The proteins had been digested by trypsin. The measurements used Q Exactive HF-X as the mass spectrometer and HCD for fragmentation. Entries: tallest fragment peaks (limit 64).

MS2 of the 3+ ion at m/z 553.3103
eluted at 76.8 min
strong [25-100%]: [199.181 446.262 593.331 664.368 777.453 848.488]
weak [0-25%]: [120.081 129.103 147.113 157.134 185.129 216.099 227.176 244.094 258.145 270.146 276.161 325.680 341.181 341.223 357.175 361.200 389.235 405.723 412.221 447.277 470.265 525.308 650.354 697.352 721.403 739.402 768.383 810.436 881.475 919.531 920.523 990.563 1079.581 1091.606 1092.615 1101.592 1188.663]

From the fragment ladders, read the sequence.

Given a precursor m/z of 553.3103 and a charge of 3+, the neutral mass equals 1656.909 Da.

Beginning at water plus a proton (19.018), read the y ions from the C-terminus:
y1 147.113: +128.095 = K
y(n) 446.262: +299.149 = maybe L/I + W; order not shown
y(n) 593.331: +147.069 = F
y(n) 664.368: +71.037 = A
y(n) 777.453: +113.085 = L/I
y(n) 848.488: +71.035 = A
y(n) 919.531: +71.043 = A
y(n) 990.563: +71.032 = A
y(n) 1091.606: +101.043 = T
y(n) 1188.663: +97.057 = P
From the last y ion up to MH+: 469.25 = an unresolved gap

b ladder, read from the N-terminal end, beginning with a proton (1.007):
b2 227.176: +226.169 = tentatively L/I + L/I
b3 341.223: +114.047 = N
b4 470.265: +129.042 = E
b(n) 739.402: +269.137 = an unresolved gap
b(n) 810.436: +71.034 = A
b(n) 881.475: +71.039 = A

Result: <226.169>NEPTAAALAF<299.149>K, incomplete where a mass is shown. L stands for leucine or isoleucine, which have the same mass.

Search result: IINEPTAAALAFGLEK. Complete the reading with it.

II accounts for the 226.169 gap (calc. 226.168).
GLE accounts for the 299.149 gap (calc. 299.148).
Its calculated mass is 1656.909 Da, and the precursor gives 1656.909.

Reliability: 99%
Fragment annotation:
mz,ion
120.08,immonium F
129.10,y1-H2O
147.11,y1
157.13,internal AL-CO
185.13,internal AL
199.18,a2
216.10,internal NE-CO
227.18,b2
244.09,internal NE
258.15,y2-H2O
270.15,internal PTA
341.18,internal PTAA
341.22,b3
357.18,internal INE
412.22,internal PTAAA
446.26,y4
470.27,b4
525.31,internal PTAAAL
593.33,y5
650.35,b6-H2O
664.37,y6
739.40,b7
777.45,y7
810.44,b8
848.49,y8
881.48,b9
919.53,y9
990.56,y10
1091.61,y11
1092.62,y11 M+1
1188.66,y12